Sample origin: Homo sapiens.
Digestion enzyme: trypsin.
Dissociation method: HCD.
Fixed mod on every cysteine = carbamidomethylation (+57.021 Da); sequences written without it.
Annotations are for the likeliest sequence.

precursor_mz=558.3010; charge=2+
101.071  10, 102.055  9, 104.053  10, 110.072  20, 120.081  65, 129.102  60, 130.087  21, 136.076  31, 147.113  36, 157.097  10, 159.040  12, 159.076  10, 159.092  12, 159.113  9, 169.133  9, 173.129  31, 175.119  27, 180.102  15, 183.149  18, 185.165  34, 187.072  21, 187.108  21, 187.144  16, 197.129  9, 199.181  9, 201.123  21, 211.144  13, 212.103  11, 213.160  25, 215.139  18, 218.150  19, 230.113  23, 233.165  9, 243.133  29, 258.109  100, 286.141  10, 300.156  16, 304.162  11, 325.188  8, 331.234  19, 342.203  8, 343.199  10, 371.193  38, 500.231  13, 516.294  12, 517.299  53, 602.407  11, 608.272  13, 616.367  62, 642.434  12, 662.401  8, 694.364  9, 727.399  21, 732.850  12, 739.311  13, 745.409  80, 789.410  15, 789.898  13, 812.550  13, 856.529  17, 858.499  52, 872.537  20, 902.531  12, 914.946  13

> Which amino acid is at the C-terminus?
That is lysine (K).

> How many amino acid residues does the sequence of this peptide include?
10 residues long.

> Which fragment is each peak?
[(147.113, "y1 +K"), (218.150, "y2 +A"), (331.234, "y3 +L"), (517.299, "y5 +GE"), (616.367, "y6 +V"), (745.409, "y7 +E"), (858.499, "y8 +L"), (159.040, "b1 +[Carbamyl]-D"), (258.109, "b2 +V"), (371.193, "b3 +L"), (500.231, "b4 +E"), (129.102, "y1-H2O"), (130.087, "y1-NH3"), (201.123, "y2-NH3"), (727.399, "y7-H2O"), (230.113, "a2"), (343.199, "a3"), (157.097, "VG internal"), (159.076, "GE-CO internal"), (185.165, "VL-CO internal"), (187.072, "GE internal"), (213.160, "VL internal"), (215.139, "LE-CO internal"), (243.133, "LE internal"), (286.141, "EVG internal"), (300.156, "GEL internal"), (342.203, "VLE internal"), (102.055, "immonium E")]

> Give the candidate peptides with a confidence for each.
[Carbamyl]-DVLEVGELAK
How sure: 0.99

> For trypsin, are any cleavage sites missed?
No site was missed.

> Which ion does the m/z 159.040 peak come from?
Identity of m/z 159.040: b1 - the first residue (D), charge 1+.

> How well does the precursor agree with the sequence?
Error in ppm: +0.4 (calculated m/z 558.3008).

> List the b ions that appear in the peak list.
b1, b2, b3 and b4.